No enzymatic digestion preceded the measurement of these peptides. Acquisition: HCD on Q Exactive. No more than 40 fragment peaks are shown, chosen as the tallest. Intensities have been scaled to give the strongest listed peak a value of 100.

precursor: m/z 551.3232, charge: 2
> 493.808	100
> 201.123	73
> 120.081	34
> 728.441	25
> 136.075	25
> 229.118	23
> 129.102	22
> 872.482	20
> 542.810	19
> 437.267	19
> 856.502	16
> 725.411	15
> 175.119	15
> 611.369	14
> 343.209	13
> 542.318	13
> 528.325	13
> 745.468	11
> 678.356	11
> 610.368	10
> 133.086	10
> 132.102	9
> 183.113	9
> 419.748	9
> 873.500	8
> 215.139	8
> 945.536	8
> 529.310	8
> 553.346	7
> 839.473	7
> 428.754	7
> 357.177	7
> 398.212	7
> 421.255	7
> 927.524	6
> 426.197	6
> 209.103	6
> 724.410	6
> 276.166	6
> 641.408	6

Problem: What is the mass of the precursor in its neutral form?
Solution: 1100.632 Da [(m/z − 1.00728) × 2].

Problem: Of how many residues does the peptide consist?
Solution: Its length is 9 residues.

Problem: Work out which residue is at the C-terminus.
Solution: It is arginine (R).

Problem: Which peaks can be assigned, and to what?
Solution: y(1) at 175.119, y(2) at 276.166, y(6) at 745.468, y(7)++ at 437.267, y(8)++ at 493.808, b(2) at 229.118, b(3) at 357.177, b(8) at 927.524, y(4)-NH3 at 528.325, y(5)-NH3 at 641.408, y(6)-NH3 at 728.441, y(7)-NH3 at 856.502, y(7)-NH3++ at 428.754, b(4)-H2O at 426.197, a(2) at 201.123, prec-H2O++ at 542.318, prec-NH3++ at 542.810

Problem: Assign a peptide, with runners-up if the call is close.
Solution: DIQSILRTR (99%)

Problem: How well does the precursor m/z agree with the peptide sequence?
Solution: Calc. m/z 551.3224, error +1.5 ppm.

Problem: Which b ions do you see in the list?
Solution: b2, b3 and b8.

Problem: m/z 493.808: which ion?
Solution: At m/z 493.808 the ion is y(8)++, which denotes the last 8 residues (IQSILRTR), charge 2+.